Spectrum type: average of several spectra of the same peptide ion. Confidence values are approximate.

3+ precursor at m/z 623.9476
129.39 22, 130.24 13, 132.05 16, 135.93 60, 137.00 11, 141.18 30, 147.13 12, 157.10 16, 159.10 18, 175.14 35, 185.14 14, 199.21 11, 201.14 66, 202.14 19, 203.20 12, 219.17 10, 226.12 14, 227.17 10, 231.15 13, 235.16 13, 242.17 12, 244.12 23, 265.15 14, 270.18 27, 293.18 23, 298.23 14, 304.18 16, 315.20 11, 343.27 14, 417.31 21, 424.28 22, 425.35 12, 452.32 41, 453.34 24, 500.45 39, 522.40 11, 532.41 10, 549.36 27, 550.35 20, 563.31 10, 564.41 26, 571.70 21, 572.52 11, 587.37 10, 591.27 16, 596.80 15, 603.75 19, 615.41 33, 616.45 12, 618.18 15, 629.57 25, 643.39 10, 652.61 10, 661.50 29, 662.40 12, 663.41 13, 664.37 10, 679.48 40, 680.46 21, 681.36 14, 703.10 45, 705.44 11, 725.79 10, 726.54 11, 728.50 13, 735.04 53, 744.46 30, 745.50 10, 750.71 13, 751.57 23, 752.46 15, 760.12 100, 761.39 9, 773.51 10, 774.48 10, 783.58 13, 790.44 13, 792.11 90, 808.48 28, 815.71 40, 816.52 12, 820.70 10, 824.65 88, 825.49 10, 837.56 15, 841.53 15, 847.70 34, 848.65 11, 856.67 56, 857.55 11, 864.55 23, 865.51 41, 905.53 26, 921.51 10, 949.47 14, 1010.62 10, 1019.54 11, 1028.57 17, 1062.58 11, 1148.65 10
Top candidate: GTENFDRELEDM(+15.99)IER
How sure: secure, 99%
Could also be: none in contention
Chemical formula: C76H120N22O31S
Intensity explained: 26%
Order not shown by the fragments: G1-T2, D6-E8
Assignments:
175.14,y1
304.18,y2
417.31,y3
564.41,y4
679.48,y5
808.48,y6
921.51,y7
735.04,y11^2
792.11,y12^2
856.67,y13^2
159.10,b2
549.36,b5
949.47,b8
1062.58,b9
790.44,y6-H2O
141.18,b2-H2O
270.18,b3-H2O
661.50,y10^2 or y5-H2O
680.46,y5 M+1

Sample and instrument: organism=Zea mays. Fragmentation | HCD. Expect fragment mass errors of up to 0.5 m/z.